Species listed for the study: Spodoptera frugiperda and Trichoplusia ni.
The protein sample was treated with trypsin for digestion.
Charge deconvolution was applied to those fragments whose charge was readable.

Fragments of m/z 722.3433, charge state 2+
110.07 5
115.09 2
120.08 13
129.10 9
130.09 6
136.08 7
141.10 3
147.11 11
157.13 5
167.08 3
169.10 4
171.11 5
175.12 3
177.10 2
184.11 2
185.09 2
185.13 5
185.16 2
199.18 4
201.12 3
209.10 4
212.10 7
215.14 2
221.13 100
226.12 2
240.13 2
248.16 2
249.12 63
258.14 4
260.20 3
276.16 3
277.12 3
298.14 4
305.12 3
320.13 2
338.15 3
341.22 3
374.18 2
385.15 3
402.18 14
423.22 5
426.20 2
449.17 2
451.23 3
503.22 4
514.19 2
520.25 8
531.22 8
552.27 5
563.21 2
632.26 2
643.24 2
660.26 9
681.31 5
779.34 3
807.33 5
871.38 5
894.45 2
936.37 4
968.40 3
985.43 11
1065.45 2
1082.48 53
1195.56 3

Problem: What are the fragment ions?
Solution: 147.11 [y1], 276.16 [y2], 423.22 [y3], 552.27 [y4], 681.31 [y5], 871.38 [y6], 985.43 [y7], 1082.48 [y8], 1195.56 [y9], 249.12 [b2], 129.10 [y1-18], 130.09 [y1-17], 258.14 [y2-18], 968.40 [y7-17], 1065.45 [y8-17], 221.13 [a2], 184.11 [int PN-28], 212.10 [int PN], 277.12 [int EF], 305.12 [int NW(kyn)], 402.18 [int PNW(kyn)], 449.17 [int W(kyn)EE], 531.22 [int PNW(kyn)E], 563.21 [int NW(kyn)EE], 660.26 [int PNW(kyn)EE], 807.33 [int PNW(kyn)EEF], 120.08 [imm F]

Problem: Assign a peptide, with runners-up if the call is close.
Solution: TFIPNW(kyn)EEFEK
Posterior probability: 0.90

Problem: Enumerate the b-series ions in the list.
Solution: b2.